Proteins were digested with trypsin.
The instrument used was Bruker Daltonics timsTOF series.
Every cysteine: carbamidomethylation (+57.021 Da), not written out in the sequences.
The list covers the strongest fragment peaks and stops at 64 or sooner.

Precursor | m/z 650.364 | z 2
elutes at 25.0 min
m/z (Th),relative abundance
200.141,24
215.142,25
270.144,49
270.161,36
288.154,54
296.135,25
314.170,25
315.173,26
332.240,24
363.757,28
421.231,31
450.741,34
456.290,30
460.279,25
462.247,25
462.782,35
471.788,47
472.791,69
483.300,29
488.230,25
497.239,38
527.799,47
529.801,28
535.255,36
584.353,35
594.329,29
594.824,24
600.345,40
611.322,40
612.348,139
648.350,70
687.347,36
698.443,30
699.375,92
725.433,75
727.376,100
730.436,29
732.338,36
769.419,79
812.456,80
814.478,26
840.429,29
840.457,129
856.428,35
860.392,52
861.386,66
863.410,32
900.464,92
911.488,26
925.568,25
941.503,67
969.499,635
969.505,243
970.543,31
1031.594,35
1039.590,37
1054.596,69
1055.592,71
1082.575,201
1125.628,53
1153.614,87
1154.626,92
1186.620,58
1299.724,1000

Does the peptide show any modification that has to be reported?
Nope.

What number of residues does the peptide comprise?
It has 12 residues.

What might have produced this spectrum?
{"IEDLRAAAEIAK": "99%"}

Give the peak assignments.
- a2+, 215.142
- int(AEI), 314.170
- y4+, 460.279
- y9-H2O++, 462.782
- y9++, 471.788
- b7+, 769.419
- y8-NH3+, 812.456
- b8+, 840.457
- a9+, 941.503
- b9+, 969.499
- y10-H2O+, 1039.590
- b10+, 1082.575
- a11+, 1125.628
- b11+, 1153.614
- b11+ isotope, 1154.626
- y11+, 1186.620
- precursor+, 1299.724

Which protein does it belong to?
3-isopropylmalate dehydratase large subunit (leuC, Q8XA00, Escherichia coli), residues 352 to 363.